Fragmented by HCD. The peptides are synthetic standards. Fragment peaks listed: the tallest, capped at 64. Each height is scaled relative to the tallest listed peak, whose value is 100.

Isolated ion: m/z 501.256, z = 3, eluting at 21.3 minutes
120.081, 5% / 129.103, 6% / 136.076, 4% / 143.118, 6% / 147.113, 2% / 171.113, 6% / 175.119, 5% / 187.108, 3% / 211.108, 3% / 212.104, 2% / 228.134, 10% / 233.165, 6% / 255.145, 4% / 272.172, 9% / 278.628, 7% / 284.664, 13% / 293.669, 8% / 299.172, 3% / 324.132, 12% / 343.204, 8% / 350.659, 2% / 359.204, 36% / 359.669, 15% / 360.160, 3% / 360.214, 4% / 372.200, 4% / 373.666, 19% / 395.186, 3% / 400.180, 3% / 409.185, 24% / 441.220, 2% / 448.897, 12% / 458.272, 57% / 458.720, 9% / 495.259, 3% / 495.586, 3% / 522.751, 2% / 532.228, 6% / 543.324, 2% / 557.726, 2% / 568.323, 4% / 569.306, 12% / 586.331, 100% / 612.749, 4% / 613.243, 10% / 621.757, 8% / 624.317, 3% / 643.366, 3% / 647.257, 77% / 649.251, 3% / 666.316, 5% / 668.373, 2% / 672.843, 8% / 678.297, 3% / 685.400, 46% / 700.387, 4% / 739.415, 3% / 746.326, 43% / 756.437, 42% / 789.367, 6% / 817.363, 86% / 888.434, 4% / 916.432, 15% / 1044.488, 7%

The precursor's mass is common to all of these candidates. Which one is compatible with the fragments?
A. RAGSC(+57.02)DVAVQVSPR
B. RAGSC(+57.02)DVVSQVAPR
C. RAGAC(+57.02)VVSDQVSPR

A, RAGSC(+57.02)DVAVQVSPR. b and y ion matches: 21 for A, 10 for B and 10 for C.

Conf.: confident
Assignments: y5 (586.331); b8 (817.363); b6 (647.257); y4 (458.272); y6 (685.400); b7 (746.326); y7 (756.437); y3 (359.204); b8^2+ (409.185); b7^2+ (373.666); b9 (916.432); y5-H2O^2+ (284.664); b6^2+ (324.132); y5-NH3 (569.306); internal-VQ (228.134); y2 (272.172); b9^2+ (458.720); y6^2+ (343.204); y5^2+ (293.669); b10 (1044.488); internal-VA-CO (143.118); b5 (532.228); internal-VA (171.113); a8 (789.367); y1 (175.119); y5-H2O (568.323); b4 (372.200); a9 (888.434); y2-NH3 (255.145); y7-NH3 (739.415); precursor-NH3^3+ (495.586); internal-AVQ (299.172); internal-VS (187.108); b8-H2O^2+ (400.180); b10^2+ (522.751); y6-NH3 (668.373)